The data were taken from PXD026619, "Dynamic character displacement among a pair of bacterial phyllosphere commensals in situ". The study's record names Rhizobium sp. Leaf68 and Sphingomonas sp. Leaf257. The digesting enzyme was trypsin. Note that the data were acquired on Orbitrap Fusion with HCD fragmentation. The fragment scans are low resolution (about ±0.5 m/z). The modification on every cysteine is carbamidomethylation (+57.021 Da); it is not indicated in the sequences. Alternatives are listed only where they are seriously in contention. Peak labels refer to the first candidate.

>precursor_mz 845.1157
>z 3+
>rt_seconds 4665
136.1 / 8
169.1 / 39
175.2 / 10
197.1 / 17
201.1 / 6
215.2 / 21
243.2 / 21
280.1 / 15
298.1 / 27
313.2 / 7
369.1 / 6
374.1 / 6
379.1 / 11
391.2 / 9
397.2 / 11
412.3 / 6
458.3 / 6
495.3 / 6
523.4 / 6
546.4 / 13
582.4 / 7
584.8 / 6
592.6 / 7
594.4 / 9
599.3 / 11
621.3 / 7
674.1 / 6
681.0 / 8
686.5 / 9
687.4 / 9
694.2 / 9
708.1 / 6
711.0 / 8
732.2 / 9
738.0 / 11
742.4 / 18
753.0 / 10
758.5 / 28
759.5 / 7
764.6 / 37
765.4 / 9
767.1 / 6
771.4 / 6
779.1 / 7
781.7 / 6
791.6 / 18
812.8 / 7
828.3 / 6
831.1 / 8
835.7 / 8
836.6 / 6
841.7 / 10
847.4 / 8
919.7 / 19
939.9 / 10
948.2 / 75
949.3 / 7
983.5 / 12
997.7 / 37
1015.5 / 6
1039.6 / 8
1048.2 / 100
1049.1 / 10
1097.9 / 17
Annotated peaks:
mz,ion
175.2,y1
215.2,a2
243.2,b2
546.4,y4
594.4,y16³⁺
599.3,y10²⁺
621.3,b6-H2O
732.2,y6 or y21³⁺
742.4,y13²⁺
764.6,y22³⁺
767.1,b16-H2O²⁺
841.7,y15²⁺
919.7,y17²⁺
948.2,y18²⁺
983.5,y8
997.7,y19²⁺
1048.2,y20²⁺
1097.9,y21²⁺
Likeliest peptide: LEPVTVGGVVVTNATLHNADEIER
Chance of being right: 99%
Other possibilities: n/a
PTMs: none | Matched intensity: 49% | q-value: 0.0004 | Source protein: DNA ligase (ligA, A0ABU5LU73) | Stretches of unproven order: L1-E2, T12-A14, T15-L16, H17-D20, E21-E23